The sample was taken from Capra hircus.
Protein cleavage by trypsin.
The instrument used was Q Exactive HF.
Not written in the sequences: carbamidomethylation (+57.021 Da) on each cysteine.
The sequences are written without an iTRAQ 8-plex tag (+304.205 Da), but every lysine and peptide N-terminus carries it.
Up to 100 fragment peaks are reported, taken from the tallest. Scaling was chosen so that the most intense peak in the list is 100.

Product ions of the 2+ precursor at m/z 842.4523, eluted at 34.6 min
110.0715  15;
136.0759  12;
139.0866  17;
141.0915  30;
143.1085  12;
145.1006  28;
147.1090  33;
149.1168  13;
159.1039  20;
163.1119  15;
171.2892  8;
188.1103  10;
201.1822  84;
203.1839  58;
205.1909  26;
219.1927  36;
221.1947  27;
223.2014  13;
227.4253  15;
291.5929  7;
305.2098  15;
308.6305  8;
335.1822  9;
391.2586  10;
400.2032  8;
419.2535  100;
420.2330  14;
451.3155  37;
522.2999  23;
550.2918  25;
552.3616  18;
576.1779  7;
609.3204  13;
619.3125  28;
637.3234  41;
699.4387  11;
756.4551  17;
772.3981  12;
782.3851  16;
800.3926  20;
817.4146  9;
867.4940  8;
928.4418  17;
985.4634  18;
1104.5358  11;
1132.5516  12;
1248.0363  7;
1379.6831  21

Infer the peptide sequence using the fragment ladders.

Since the precursor at m/z 842.4523 has charge 2+, its neutral mass is 1682.890 Da.

From a start of water plus a proton (19.018), the y ions read from the C-terminal end:
y1 451.3155: +432.2977 = K(+304.21)
y2 552.3616: +101.0461 = T
y3 699.4387: +147.0771 = F
y4 756.4551: +57.0164 = G
Gap from the last y ion to MH+: 927.44 = an unresolved gap

b ions read from the N-terminal end; the starting point is a proton (1.007):
b1 419.2535: +418.2462 = N with the terminal +304.21
b2 550.2918: +131.0383 = M
b3 637.3234: +87.0316 = S
b4 800.3926: +163.0692 = Y
b5 928.4418: +128.0492 = Q
b6 985.4634: +57.0216 = G
The whole peptide (MH+ - H2O) lies 680.42 above the last b ion, matching an unresolved gap

Matched to NMSYQGFTK, 1682.891 Da calc.

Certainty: 99%
Fragment annotation: b1 (419.2535), b3 (637.3234), y1 (451.3155), b3-H2O (619.3125), b2 (550.2918), a2 (522.2999), b4 (800.3926), y2 (552.3616), b6 (985.4634), y4 (756.4551), b5 (928.4418), b4-H2O (782.3851), cleaved tag (305.2098), a3 (609.3204), imm. Y (136.0759), y3 (699.4387), a1 (391.2586), y5-NH3 (867.4940)